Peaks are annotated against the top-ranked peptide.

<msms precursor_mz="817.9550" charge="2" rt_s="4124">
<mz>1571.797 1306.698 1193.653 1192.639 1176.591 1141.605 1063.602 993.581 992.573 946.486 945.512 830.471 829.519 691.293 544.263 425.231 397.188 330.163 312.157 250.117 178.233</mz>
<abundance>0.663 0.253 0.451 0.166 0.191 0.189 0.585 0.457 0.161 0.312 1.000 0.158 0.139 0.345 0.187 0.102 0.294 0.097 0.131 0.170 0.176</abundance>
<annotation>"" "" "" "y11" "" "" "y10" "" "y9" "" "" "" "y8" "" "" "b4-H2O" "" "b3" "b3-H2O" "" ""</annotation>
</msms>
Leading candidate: ESILEAYTGIIQGLK [90%]
Mods: none
Chemical formula: C74H123N17O24
Bonds covered: 5 of 14
Protein: Importin subunit beta (Fs(2)Ket, O18388)
Measured neutral mass: 1633.895 Da

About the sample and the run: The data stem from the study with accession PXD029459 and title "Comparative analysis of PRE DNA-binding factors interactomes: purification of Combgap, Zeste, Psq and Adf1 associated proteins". Organism of origin: Drosophila melanogaster. Sample conditions: strain: S2 cells; material: nuclear extract; extract: immunoprecipitation eluate. The digesting enzyme was trypsin. Note that the instrument was Orbitrap Fusion Lumos.